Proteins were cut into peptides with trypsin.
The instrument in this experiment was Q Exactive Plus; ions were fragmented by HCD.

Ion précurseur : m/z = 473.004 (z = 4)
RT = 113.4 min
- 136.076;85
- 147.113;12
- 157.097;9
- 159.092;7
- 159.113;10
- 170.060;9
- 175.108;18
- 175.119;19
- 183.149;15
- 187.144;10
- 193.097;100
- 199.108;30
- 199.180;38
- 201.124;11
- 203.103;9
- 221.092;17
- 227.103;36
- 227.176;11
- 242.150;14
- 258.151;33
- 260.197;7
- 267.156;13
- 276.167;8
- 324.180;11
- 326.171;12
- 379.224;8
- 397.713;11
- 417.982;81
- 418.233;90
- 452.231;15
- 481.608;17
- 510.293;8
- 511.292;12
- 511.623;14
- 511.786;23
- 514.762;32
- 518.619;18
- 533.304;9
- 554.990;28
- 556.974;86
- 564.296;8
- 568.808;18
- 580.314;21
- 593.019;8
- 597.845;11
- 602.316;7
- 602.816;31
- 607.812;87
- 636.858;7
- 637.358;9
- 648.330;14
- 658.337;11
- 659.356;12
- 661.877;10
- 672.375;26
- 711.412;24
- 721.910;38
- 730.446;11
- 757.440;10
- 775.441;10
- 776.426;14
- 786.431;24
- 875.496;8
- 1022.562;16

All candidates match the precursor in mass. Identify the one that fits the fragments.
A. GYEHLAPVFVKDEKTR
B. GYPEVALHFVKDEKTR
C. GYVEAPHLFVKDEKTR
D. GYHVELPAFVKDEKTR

Result: B, GYPEVALHFVKDEKTR.

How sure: 0.99
Labelled peaks:
* 193.097 = a2
* 418.233 = y14++++ isotope
* 556.974 = y14+++
* 136.076 = Y immonium
* 417.982 = y14++++
* 721.910 = y12++
* 227.103 = internal-PE
* 258.151 = y4-H2O++
* 199.108 = internal-PE-CO
* 672.375 = y11++
* 786.431 = y13++
* 511.786 = y8++
* 580.314 = y9++
* 175.119 = y1
* 221.092 = b2
* 481.608 = y12+++
* 1022.562 = y8
* 648.330 = y5
* 776.426 = y6
* 267.156 = y4++
* 326.171 = internal-PEV
* 533.304 = y4
* 637.358 = y10++ isotope
* 875.496 = y7
* 276.167 = y2
* 510.293 = internal-PEVAL
* 636.858 = y10++